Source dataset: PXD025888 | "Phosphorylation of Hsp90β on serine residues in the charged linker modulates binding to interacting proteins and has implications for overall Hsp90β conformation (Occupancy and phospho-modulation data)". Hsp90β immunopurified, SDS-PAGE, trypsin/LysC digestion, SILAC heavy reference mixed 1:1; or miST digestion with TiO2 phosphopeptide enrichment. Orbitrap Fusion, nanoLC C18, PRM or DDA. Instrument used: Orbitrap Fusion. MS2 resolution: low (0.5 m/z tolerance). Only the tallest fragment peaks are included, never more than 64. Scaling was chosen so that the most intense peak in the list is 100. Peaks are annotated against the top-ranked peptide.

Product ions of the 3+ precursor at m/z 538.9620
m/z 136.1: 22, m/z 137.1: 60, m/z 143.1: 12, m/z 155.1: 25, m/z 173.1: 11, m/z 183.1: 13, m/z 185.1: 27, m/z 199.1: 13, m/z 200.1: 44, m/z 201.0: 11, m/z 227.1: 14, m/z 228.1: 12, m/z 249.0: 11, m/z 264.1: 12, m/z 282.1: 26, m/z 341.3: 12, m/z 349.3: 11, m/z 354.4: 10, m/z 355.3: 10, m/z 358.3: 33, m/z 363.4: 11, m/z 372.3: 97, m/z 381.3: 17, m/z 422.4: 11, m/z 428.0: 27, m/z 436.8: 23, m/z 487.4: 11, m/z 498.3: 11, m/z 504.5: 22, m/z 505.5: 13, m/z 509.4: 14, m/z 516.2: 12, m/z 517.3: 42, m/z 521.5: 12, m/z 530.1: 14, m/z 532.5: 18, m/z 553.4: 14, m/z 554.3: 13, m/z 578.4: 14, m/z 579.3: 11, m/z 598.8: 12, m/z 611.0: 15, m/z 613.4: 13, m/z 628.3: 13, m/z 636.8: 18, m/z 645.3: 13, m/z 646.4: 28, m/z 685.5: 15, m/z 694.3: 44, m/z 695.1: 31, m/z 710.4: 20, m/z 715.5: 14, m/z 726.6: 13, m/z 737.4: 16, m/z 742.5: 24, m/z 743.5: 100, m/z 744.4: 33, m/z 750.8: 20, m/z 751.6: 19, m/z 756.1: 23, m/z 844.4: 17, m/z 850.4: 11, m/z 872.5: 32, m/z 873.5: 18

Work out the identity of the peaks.
- y1+ +R(+10.01), 185.1
- y2+ +P, 282.1
- y3+ +V, 381.3
- y4+ +K(+8.01), 517.3
- y5+ +E, 646.4
- y6+ +P, 743.5
- y7+ +E, 872.5
- y10++ +R(+10.01)PH, 636.8
- y11++ +D, 694.3
- b4+, 509.4
- a2+, 200.1
- b6++ or y6++, 372.3
- y7++ or b7++, 436.8
- y6+ isotope, 744.4
- y7+ isotope, 873.5

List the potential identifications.
NLDR(+10.01)PHEPEK(+8.01)VPR(+10.01)
How sure: very high, 99%
Competing matches: none in contention

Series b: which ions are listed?
b4.

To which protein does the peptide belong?
Actin-binding protein WASF1 (WASF1, Q92558), residues 183 to 195.